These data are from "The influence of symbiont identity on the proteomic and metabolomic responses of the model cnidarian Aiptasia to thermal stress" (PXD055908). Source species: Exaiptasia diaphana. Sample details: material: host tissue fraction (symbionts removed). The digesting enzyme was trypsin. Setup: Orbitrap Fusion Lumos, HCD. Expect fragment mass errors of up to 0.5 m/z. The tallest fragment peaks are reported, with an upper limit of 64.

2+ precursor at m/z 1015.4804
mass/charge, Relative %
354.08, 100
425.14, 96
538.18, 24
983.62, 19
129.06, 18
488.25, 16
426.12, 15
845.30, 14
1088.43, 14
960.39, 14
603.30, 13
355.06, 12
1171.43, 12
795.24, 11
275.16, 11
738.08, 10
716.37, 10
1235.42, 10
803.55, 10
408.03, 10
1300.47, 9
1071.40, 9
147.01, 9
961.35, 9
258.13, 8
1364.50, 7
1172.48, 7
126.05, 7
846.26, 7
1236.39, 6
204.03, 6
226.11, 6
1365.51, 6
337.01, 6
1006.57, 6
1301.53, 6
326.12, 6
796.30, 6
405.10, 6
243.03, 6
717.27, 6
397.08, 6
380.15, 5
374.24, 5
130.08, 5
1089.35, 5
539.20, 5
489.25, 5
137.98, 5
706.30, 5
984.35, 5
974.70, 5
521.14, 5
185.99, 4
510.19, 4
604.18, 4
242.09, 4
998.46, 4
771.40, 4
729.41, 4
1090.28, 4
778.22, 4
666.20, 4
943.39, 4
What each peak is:
- y1-H2O, 129.06
- y1, 147.01
- b2, 226.11
- y2-NH3, 258.13
- y2, 275.16
- a3, 326.12
- b3-NH3, 337.01
- b3, 354.08
- b3 13C, 355.06
- y3, 374.24
- a4, 397.08
- b4-NH3, 408.03
- b4, 425.14
- b4 13C, 426.12
- y4, 488.25
- y4 13C, 489.25
- a5, 510.19
- b5-NH3, 521.14
- b5, 538.18
- b5 13C, 539.20
- y5, 603.30
- y5 13C, 604.18
- b6, 666.20
- y6, 716.37
- y6 13C, 717.27
- b7-NH3, 778.22
- b7, 795.24
- b7 13C, 796.30
- y13++, 803.55
- y7, 845.30
- y7 13C, 846.26
- y8-NH3, 943.39
- y8, 960.39
- y8 13C, 961.35
- p-H2O++, 1006.57
- y9-NH3, 1071.40
- y9, 1088.43
- y9 13C, 1089.35
- y10, 1235.42
- y10 13C, 1236.39
- y11, 1364.50
- y11 13C, 1365.51
Peptide candidates:
* [-17.0265]-QNQALQEM[+15.9949]QDELDNVKK (firm, 99%)
Theoretical neutral mass: 2028.9422 Da
Explained intensity: 79%
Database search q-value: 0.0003
Precursor neutral mass: 2028.946 Da
Stretches of unproven order: Q1-N2